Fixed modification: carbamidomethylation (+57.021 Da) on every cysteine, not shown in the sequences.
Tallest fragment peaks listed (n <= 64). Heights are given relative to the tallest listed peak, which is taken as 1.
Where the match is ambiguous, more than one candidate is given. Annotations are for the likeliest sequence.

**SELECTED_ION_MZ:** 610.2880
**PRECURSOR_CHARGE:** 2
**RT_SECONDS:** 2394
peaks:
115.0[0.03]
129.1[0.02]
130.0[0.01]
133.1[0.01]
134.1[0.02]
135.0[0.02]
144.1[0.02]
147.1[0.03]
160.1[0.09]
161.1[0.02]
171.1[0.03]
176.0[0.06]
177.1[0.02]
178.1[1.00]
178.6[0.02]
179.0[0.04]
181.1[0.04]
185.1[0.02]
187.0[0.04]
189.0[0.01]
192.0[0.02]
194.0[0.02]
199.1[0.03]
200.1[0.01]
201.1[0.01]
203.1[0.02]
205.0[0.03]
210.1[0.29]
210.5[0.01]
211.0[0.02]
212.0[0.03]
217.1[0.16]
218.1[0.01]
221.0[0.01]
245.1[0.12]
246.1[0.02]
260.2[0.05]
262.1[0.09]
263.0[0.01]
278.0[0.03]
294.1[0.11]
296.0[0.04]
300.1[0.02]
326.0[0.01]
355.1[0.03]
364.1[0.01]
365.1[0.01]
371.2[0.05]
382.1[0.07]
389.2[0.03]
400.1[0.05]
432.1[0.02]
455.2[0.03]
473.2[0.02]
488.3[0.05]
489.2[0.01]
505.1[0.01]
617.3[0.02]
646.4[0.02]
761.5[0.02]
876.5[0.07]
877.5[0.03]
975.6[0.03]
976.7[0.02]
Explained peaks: 147.1 = y1, 260.2 = y2, 389.2 = y3, 488.3 = y4, 646.4 = y6, 761.5 = y7, 876.5 = y8, 975.6 = y9, 245.1 = b2, 129.1 = y1-H2O, 371.2 = y3-H2O, 217.1 = a2, 489.2 = y4 iso1, 877.5 = y8 iso1, 976.7 = y9 iso1
Sequence: DEVDDSAVELK
Probability correct: 0.99
Monoisotopic mass: 1218.5616 Da | Matched intensity: 22% | Cleavages seen: 8 of 10 | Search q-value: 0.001 | Precursor neutral mass: 1218.561 Da

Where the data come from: The digest was prepared with trypsin. The fragments were produced by HCD. MS2 resolution: low (0.5 m/z tolerance).